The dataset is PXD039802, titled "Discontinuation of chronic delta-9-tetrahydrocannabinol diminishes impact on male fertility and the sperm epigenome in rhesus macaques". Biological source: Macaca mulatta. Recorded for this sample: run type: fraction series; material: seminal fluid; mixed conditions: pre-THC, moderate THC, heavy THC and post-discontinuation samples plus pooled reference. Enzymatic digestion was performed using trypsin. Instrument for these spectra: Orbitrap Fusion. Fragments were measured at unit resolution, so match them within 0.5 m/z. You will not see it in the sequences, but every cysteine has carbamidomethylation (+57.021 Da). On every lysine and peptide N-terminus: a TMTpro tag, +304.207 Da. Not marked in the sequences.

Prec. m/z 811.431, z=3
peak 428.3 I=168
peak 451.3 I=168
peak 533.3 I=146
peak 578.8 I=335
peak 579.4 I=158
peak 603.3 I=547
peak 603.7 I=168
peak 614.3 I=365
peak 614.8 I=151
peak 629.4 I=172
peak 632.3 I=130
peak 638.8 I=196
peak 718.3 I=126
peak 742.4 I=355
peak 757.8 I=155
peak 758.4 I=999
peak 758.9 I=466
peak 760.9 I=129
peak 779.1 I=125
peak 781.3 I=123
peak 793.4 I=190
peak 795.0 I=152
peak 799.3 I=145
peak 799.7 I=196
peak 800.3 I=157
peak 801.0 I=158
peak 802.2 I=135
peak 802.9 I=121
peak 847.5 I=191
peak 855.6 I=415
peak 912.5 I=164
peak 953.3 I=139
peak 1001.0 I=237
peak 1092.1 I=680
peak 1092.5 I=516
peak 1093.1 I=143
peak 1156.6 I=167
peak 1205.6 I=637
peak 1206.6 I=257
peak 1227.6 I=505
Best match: PGGLLLGDEAPNFEANTTVGR
Confidence: highly likely, 90%
Also possible: none
Mods: only the fixed ones | Elemental formula: C100[13C]7H171N27[15N]2O35 | Calculated mass: 2431.2668 Da | Share of listed intensity explained: 55% | Protein: Peroxiredoxin-6 (PRDX6, F7F6H0) | Organism: Macaca mulatta
Identified fragments: 1092.1 = b19-H2O²⁺, 1205.6 = y11, 603.3 = y11²⁺, 1227.6 = b10, 855.6 = b6, 614.3 = b10²⁺, 742.4 = b5, 578.8 = b9²⁺, 1206.6 = y11 13C, 1001.0 = b17²⁺, 638.8 = y12²⁺, 847.5 = y8, 793.4 = b13²⁺, 629.4 = b4, 1156.6 = b9, 912.5 = b7, 533.3 = y5, 760.9 = y14²⁺, 718.3 = y7